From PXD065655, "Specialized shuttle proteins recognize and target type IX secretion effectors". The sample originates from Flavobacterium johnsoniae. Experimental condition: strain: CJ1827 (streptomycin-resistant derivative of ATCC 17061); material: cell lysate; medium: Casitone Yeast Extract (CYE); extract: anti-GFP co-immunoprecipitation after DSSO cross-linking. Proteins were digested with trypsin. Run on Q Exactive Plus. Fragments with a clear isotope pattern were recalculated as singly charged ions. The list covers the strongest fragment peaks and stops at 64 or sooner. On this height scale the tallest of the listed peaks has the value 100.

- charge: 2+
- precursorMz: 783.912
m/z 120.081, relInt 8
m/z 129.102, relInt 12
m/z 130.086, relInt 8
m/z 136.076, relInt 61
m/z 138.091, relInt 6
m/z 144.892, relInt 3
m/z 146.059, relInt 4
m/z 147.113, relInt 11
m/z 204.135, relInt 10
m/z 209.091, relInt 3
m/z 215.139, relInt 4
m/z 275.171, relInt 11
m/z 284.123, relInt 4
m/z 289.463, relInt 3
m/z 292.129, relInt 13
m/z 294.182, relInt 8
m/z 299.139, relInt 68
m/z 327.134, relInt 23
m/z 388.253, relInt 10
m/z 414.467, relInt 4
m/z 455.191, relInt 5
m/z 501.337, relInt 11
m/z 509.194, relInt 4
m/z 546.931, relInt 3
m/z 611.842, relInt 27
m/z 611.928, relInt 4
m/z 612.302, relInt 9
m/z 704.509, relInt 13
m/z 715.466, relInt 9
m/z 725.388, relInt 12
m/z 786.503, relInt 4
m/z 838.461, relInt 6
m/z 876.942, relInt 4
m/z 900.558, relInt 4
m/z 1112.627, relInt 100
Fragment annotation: 147.113 y1 | 204.135 y2 | 275.171 y3 | 388.253 y4 | 501.337 y5 | 715.466 y7 | 786.503 y8 | 900.558 y9 | 1112.627 y11 | 327.134 b2 | 455.191 b3 | 129.102 y1-H2O | 130.086 y1-NH3 | 611.842 y12-H2O(2+) | 299.139 a2 | 215.139 int(TL) | 292.129 int(YQ) | 136.076 imm. Y
Peptide: YYQPDNATLIIAGK
Match confidence: 99%
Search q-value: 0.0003; Neutral mass: 1565.809 Da; Residues the ladder does not order: P4-D5, T8-L9